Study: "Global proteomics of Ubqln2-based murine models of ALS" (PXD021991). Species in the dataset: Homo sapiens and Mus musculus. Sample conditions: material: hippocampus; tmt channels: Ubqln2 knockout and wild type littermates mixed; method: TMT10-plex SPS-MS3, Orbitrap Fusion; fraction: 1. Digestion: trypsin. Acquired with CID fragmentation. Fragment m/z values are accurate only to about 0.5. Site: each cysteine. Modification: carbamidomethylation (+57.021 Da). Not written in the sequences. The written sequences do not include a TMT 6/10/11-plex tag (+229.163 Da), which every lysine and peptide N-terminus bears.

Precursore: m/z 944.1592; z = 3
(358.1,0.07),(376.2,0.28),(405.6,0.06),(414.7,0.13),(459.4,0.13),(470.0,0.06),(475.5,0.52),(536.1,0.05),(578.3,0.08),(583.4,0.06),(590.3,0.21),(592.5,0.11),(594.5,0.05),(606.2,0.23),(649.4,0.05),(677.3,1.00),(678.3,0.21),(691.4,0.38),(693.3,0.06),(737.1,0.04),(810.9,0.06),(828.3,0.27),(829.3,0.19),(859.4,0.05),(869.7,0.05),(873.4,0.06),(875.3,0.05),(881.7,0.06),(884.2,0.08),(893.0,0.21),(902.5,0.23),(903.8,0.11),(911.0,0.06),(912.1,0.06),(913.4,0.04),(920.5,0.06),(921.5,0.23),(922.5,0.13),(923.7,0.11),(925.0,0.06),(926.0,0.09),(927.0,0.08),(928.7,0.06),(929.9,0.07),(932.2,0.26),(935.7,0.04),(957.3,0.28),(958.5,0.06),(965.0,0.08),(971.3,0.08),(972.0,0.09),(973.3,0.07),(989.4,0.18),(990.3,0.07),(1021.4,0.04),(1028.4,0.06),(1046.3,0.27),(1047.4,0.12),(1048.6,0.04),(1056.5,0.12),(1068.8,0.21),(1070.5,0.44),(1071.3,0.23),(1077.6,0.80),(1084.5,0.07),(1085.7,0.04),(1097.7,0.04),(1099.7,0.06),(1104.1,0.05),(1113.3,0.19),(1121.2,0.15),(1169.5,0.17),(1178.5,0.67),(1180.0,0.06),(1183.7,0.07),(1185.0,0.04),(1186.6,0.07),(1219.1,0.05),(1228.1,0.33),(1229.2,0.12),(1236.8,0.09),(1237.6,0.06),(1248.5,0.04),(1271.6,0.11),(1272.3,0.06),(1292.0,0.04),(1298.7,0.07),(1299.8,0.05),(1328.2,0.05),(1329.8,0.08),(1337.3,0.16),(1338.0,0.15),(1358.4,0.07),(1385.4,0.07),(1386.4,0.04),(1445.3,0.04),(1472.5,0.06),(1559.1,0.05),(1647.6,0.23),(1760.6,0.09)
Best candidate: QTFAPQSGPQSSSDILEHTDVK
Estimated probability: 0.99
Modified residues: only the fixed ones
Molecular formula: C117[13C]8H198N30[15N]2O42
Source protein: Reticulon-3 (Rtn3, Q9ES97)
Organism: Mus musculus
Measured neutral mass: 2829.456 Da
Order not shown by the fragments: P5-Q6, P9-Q10
Ion assignments: b4 at 677.3, y18(2+) at 1077.6, b20(2+) at 1178.5, y2 at 475.5, y7 at 1070.5, y4 at 691.4, b21(2+) at 1228.1, y6 at 957.3, y1 at 376.2, b8 at 1046.3, y5 at 828.3, b6 at 902.5, y15(2+) at 921.5, b3 at 606.2, y7 M+1 at 1071.3, b14 at 1647.6, y3 at 590.3, b4 M+1 at 678.3, y14(2+) at 893.0, y19(2+) at 1113.3, b7 at 989.4, b20-H2O(2+) at 1169.5, b19(2+) at 1121.2, y5(2+) at 414.7, b2 at 459.4, b8 M+1 at 1047.4, y8(2+) at 592.5, b10 at 1271.6, y21(2+) at 1236.8, b15 at 1760.6, y16(2+) at 965.0, a3 at 578.3, b7 M+1 at 990.3, y20(2+) at 1186.6, y9 at 1298.7, y8 at 1183.7, y6 M+1 at 958.5, y10(2+) at 693.3, b8-H2O at 1028.4, y9 M+1 at 1299.8